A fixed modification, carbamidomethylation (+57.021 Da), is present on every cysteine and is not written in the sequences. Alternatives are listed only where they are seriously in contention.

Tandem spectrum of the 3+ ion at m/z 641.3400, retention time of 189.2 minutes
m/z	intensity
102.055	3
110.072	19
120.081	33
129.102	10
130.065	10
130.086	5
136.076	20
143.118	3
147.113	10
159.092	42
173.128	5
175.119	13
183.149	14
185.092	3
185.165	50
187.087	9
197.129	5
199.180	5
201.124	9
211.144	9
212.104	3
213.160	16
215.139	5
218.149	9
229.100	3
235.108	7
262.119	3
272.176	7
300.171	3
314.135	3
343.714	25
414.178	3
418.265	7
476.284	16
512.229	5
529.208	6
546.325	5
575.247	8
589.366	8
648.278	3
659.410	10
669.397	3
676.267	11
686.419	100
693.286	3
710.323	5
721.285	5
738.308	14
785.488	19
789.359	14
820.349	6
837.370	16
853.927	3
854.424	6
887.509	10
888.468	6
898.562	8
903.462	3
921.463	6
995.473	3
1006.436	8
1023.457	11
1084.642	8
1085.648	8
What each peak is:
175.119: y1
476.284: y4
589.366: y5
686.419: y6
343.714: y6²⁺
785.488: y7
898.562: y8
1084.642: y9
185.092: b2
314.135: b3
575.247: b5
738.308: b6
837.370: b7
1023.457: b8
669.397: y6-NH3
721.285: b6-NH3
820.349: b7-NH3
1006.436: b8-NH3
173.128: internal SI-CO
183.149: internal PI-CO
185.165: internal IV-CO
197.129: internal VP
201.124: internal SI
211.144: internal PI
213.160: internal IV
215.139: internal IT
262.119: internal FN
272.176: internal WI-CO
300.171: internal WI
102.055: E immonium
120.081: F immonium
136.076: Y immonium
159.092: W immonium
1085.648: y9 13C
Sequence: PSEFNYVWIVPITSIR via the M+1 peak
Probability correct: 0.90
PTMs: none | Molecular formula: C92H137N21O24 | Explained intensity: 71% | Protein: Aminopeptidase N (ANPEP, P15144) | Order not fixed by the main ion series: P1-S2, F4-N5, T13-I15

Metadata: Material from Homo sapiens was analysed. Conditions of this sample: material: prostate tissue, formalin-fixed paraffin-embedded; method: Super-SILAC spike-in standard, SAX fractionation, Q Exactive; extract: whole cell protein extract, FASP digest. Proteins were subjected to digestion with trypsin. Ion dissociation was performed by HCD.